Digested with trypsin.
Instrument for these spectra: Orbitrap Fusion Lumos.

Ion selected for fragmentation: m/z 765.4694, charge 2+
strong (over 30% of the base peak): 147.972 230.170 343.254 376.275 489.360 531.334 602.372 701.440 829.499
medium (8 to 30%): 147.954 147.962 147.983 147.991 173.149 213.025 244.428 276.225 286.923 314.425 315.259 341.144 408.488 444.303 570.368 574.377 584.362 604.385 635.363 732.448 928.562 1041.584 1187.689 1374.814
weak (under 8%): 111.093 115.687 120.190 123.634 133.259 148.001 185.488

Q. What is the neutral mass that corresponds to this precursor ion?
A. In daltons, 1528.924, from (m/z − 1.00728) × 2.

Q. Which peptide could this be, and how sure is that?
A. [TMT6plex]-LTSAVPGADIK[TMT6plex]
Certainty: 0.99
Alternatives: none close

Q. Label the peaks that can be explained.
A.
- intact tag, 230.170
- b_4, 602.372
- y_6, 829.499
- b_5, 701.440
- y_2, 489.360
- y_1, 376.275
- b_3, 531.334
- b_1, 343.254
- int(PGAD), 341.144
- b_9, 1041.584
- b_2, 444.303
- y_7, 928.562
- a_1, 315.259
- y_3, 604.385
- y_10, 1187.689
- b_4-H2O, 584.362
- a_4, 574.377
- y_5, 732.448